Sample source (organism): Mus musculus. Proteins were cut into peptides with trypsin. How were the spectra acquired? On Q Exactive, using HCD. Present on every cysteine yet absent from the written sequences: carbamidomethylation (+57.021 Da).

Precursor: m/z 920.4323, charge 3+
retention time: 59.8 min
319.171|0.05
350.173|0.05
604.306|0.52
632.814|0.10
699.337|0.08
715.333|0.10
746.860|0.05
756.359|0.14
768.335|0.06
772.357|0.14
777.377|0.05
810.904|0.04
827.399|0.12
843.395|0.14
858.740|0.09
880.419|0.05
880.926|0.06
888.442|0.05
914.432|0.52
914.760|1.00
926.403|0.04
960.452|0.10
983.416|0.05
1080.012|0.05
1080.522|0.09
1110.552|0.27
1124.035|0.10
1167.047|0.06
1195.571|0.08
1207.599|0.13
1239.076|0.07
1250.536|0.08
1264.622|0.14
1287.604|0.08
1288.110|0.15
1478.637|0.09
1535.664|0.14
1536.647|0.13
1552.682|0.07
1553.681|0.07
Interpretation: QGPSGSSGERGPP[Oxidation]GPMGPP[Oxidation]GLAGPPGESGR (20%); QGPSGSSGERGPP[Oxidation]GPMGPPGLAGPP[Oxidation]GESGR (15%)
The peaks do not settle the modification site.
Precursor neutral mass: 2758.275 Da
Peaks accounted for, assuming the first: 319.17 -> y3, 350.17 -> y7(2+), 604.31 -> y13(2+), 632.81 -> y14(2+), 699.34 -> y7, 746.86 -> y16(2+), 756.36 -> y8, 768.34 -> b17-NH3(2+), 827.40 -> y9, 858.74 -> y28(3+), 880.42 -> y19(2+), 880.93 -> y19(2+) iso1, 914.43 -> prec-H2O(3+), 914.76 -> prec-NH3(3+), 926.40 -> b10-NH3, 983.42 -> b11-NH3, 1080.01 -> y23(2+), 1080.52 -> y23(2+) iso1, 1110.55 -> y12, 1167.05 -> y25(2+), 1195.57 -> y26(2+), 1207.60 -> y13, 1239.08 -> y27(2+), 1250.54 -> b14-NH3, 1264.62 -> y14, 1287.60 -> y28(2+), 1288.11 -> y28(2+) iso1, 1478.64 -> b16-NH3, 1535.66 -> b17-NH3, 1552.68 -> b17, 1553.68 -> b17 iso1